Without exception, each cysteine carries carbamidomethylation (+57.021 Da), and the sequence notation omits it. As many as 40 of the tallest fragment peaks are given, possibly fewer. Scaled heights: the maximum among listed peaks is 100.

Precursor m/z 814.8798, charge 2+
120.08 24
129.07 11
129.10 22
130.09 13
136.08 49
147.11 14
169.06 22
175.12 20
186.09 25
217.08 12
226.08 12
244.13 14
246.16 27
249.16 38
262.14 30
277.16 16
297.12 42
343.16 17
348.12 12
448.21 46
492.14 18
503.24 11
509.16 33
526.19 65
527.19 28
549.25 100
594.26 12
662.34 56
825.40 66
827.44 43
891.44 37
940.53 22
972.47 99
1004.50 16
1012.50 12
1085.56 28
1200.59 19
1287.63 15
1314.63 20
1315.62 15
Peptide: EGQNDIFYITGES(+27.99)K (strong, 90%)
Chemical formula: C71H105N17O27 | Calculated mass: 1627.7366 Da | Share of listed intensity explained: 70% | Bonds covered: 10 of 13 | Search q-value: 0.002 | Observed mass: 1627.745 Da | Stretches of unproven order: E1-Q3, G11-E12
Ions assigned: 147.11 is y1, 262.14 is y2, 448.21 is y4, 549.25 is y5, 662.34 is y6, 825.40 is y7, 972.47 is y8, 1085.56 is y9, 1200.59 is y10, 1314.63 is y11, 129.10 is y1-H2O, 130.09 is y1-NH3, 244.13 is y2-H2O, 169.06 is b2-H2O, 297.12 is b3-H2O, 526.19 is b5-H2O, 186.09 is int GQ, 249.16 is int YI-CO, 277.16 is int YI, 343.16 is int NDI, 120.08 is imm. F, 136.08 is imm. Y

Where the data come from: Biological source: Arabidopsis thaliana. Experimental condition: strain: Col-0; genotype: wild type; material: seedlings (cotyledons); treatment: lincomycin; time: 6 days after sowing; extract: soluble protein fraction. The peptides come from proteins digested with trypsin. Tandem mass spectra were obtained on Q Exactive.